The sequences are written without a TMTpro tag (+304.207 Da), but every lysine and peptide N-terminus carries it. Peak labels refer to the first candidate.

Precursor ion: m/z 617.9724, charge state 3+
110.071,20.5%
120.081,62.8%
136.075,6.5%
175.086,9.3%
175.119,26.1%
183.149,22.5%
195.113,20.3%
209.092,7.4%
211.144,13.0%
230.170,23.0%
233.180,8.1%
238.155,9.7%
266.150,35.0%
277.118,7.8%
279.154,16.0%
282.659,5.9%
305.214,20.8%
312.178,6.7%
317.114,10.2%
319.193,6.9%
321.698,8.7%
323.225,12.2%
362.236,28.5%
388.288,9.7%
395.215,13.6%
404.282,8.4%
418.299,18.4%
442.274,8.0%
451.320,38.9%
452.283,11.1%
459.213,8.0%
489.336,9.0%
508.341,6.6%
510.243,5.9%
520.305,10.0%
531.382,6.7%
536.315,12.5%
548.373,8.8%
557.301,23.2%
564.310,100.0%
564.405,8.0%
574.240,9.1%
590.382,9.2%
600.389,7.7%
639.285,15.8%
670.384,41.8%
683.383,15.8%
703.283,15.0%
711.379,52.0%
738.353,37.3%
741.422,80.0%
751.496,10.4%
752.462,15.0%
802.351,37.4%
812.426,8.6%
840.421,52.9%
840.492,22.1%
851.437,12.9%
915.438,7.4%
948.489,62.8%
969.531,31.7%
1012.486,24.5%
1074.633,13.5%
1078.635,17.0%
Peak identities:
y1: 175.12
y2: 312.18
y3: 459.21
y4: 574.24
y5: 703.28
y6: 802.35
y7: 915.44
y8: 1012.49
b1: 362.24
b2: 564.31
b3: 711.38
b4: 840.42
y3-CH4SO: 395.22
y4-CH4SO: 510.24
y5-CH4SO: 639.29
y6-CH4SO: 738.35
y7-CH4SO: 851.44
y8-CH4SO: 948.49
a2: 536.32
a3: 683.38
a4: 812.43
Imm-H: 110.07
Imm-F: 120.08
whole tag: 305.21
Possible sequences:
* GW[Oxidation]FEPIVEDM[Oxidation]HR | 0.90
Monoisotopic mass: 1850.8946 Da | Error: +0.4 ppm | Cleavages seen: 11 of 11 | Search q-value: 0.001 | Protein match: Apolipoprotein E (Apoe, P08226) | Protein's organism: Mus musculus | Observed mass: 1850.895 Da | Residues whose order the peaks leave open: none

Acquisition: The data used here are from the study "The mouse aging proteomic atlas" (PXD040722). The sample was obtained from Mus musculus. Recorded for this sample: strain: C57BL/6J; genotype: wild type; mixed in run: ages 6, 15, 24 and 30 months. The protease here was trypsin. Instrument = Orbitrap Fusion Lumos.